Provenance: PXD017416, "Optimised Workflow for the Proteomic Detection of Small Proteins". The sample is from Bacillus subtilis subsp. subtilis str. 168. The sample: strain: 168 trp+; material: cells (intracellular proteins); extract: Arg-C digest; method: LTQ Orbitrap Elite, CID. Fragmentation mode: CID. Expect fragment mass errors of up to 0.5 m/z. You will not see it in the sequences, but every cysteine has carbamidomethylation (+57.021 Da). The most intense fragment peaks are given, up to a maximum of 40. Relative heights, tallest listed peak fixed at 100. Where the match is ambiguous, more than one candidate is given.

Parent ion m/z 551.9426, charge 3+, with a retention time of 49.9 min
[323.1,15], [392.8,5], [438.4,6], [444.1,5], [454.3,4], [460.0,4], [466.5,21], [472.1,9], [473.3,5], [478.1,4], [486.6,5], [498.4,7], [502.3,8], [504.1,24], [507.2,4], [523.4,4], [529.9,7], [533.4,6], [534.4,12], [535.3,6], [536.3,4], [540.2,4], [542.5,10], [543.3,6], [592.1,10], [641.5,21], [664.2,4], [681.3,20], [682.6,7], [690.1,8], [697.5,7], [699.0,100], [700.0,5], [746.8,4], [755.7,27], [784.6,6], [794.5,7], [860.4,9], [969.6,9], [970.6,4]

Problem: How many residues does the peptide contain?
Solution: Length: 15 residues.

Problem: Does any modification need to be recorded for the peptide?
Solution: No modifications to list.

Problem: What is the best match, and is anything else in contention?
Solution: SGIDVKEMLENFSGK (confidence 99%)

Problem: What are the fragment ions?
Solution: y4 = 438.4, y6 = 681.3, y7 = 794.5, y10++ = 592.1, y11++ = 641.5, y12++ = 699.0, y12+++ = 466.5, y13++ = 755.7, y13+++ = 504.1, b5 = 472.1, b8 = 860.4, y5-H2O = 534.4, y12-H2O++ = 690.1

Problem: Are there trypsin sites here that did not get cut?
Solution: The sequence shows 1: after K6.